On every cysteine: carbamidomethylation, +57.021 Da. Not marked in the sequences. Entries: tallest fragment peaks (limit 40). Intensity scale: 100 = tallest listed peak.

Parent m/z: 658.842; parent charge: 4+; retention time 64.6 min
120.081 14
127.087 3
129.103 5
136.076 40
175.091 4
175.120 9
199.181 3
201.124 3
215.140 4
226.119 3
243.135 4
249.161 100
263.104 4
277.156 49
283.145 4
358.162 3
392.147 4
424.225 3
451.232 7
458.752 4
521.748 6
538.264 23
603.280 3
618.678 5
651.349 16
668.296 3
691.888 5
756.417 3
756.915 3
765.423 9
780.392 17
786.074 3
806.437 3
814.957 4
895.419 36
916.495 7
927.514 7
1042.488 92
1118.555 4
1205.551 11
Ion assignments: 175.12 is y1 +R, 691.89 is y11++, 765.42 is y12++ +F, 814.96 is y13++ +V, 927.51 is y15++ +PQ, 618.68 is y15+++, 786.07 is y19+++, 277.16 is b2 +LY, 756.42 is y12-H2O++, 756.92 is y12-NH3++, 806.44 is y13-NH3++, 249.16 is a2, 215.14 is int EI-CO, 226.12 is int PQ, 243.14 is int EI, 120.08 is imm F, 136.08 is imm Y
Call: LYMEQNPQVFGEIVWRPVDRR 90%
Calculated mass: 2631.3380 Da | Bond coverage: 6 of 20 | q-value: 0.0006 | Precursor neutral mass: 2631.339 Da | Residues the ladder does not order: L1-Y2, M3-N6, P7-Q8, G11-R20
Probably mixed in: LYFDELSFER, 2+, precursor 659.82. Ions: 424.23 is b3, 451.23 is y3, 538.26 is y4, 651.35 is y5, 668.30 is b5, 780.39 is y6, 895.42 is y7, 1042.49 is y8, 1205.55 is y9

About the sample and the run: Conditions of this sample: organism: mouse cecal microbiota; treatment: 100% U-13C glucose labelling; medium: deoxygenated M9 medium with 0.3 g/L sodium thioglycolate; setting: anaerobic incubation. For digestion, trypsin was used. Spectra were acquired by HCD fragmentation; the instrument was Orbitrap Fusion Lumos.